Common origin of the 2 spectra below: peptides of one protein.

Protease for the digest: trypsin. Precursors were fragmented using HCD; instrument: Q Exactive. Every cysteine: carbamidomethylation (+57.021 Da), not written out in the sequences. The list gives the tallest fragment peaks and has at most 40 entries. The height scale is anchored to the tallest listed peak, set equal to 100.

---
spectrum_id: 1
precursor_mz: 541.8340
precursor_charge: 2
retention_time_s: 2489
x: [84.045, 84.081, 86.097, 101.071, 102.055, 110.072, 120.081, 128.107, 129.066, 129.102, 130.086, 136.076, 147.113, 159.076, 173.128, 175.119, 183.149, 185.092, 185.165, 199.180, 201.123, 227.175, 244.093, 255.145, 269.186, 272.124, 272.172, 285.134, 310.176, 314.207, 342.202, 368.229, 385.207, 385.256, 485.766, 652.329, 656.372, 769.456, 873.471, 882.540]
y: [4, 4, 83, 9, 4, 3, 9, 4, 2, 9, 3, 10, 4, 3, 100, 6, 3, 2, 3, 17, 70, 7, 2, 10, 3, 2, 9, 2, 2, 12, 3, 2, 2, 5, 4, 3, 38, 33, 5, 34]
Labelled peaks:
m/z 86.097: imm. L/I
m/z 173.128: a2
m/z 175.119: y1
m/z 199.180: int(IL-CO)
m/z 201.123: b2
m/z 227.175: int(IL)
m/z 255.145: y2-NH3
m/z 272.124: int(DGV)
m/z 272.172: y2
m/z 314.207: b3
m/z 342.202: int(ILD)
m/z 368.229: y3-NH3
m/z 385.207: int(LDGV)
m/z 385.256: y3
m/z 656.372: y6
m/z 769.456: y7
m/z 882.540: y8
Candidates, best first:
* TVILDGVLPR (0.99)

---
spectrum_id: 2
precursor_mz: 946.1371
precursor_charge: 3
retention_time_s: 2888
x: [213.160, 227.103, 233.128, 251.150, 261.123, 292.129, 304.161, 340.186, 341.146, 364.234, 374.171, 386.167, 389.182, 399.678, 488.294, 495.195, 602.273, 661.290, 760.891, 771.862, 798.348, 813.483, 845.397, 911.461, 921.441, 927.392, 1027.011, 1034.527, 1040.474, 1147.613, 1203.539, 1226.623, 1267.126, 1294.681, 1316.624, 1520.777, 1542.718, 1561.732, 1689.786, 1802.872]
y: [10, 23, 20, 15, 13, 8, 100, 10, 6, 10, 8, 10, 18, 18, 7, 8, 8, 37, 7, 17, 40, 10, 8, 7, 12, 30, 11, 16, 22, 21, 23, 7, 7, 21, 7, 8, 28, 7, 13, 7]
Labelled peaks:
m/z 227.103: int(PE)
m/z 251.150: int(LH)
m/z 304.161: y2
m/z 340.186: int(PEI)
m/z 364.234: int(LHL)
m/z 374.171: int(FPE)
m/z 386.167: b4
m/z 399.678: y7²⁺
m/z 602.273: y10²⁺
m/z 661.290: y6
m/z 760.891: b14²⁺
m/z 771.862: y13²⁺
m/z 798.348: y7
m/z 845.397: y14²⁺
m/z 921.441: b9
m/z 927.392: y8
m/z 1027.011: y17²⁺
m/z 1034.527: b10
m/z 1040.474: y9
m/z 1147.613: b11
m/z 1203.539: y10
m/z 1267.126: b23²⁺
m/z 1294.681: b12
m/z 1316.624: y11
m/z 1520.777: b14
m/z 1542.718: y13
m/z 1689.786: y14
m/z 1802.872: y15
Candidates, best first:
* VGDNPSTLHLIFPEIYLEHGNADER (0.99)

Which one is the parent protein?
Uncharacterized conserved protein UCP033563 (Cthe_3196, A3DKB2, Acetivibrio thermocellus).

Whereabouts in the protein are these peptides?
VGDNPSTLHLIFPEIYLEHGNADER (51-75), TVILDGVLPR (421-430).

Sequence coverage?
covered=35; length=453 residues; coverage=8%